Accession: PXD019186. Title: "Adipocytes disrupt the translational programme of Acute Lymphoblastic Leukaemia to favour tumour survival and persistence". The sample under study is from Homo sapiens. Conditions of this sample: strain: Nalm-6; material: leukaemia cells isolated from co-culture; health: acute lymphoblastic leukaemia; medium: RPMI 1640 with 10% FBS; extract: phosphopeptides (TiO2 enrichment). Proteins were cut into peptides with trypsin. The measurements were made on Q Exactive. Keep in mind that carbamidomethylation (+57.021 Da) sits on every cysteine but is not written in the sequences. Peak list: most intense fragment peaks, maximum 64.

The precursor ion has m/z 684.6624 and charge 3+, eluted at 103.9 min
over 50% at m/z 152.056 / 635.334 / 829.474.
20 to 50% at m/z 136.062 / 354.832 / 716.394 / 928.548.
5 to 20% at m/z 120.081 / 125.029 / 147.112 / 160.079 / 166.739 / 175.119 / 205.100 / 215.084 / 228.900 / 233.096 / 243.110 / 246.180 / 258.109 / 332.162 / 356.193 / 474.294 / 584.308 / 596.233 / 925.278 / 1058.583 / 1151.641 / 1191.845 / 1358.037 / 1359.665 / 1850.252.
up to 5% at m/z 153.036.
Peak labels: y1 +K at 147.112, y2 +V at 246.180, y4 +LD at 474.294, y6 +NQ at 716.394, y7 +L at 829.474, y8 +V at 928.548, b2 +MT at 233.096, b3 +V at 332.162, b2-H2O at 215.084, a2 at 205.100, internal LNQ at 356.193
Potential peptides:
1. MTVVDS[+79.9663]PGQEVLNQLDVK (fairly high, 90%)
Modified residues: phosphorylation on S6
Calculated mass: 2050.9646 Da
Precursor mass error: +0.4 ppm
Intensity explained: 40%
Bond coverage: 8 of 17
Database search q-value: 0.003
From protein: General transcription factor 3C polypeptide 2 (GTF3C2, Q8WUA4)
Neutral mass: 2050.965 Da
Cleavage: one end was not made by the enzyme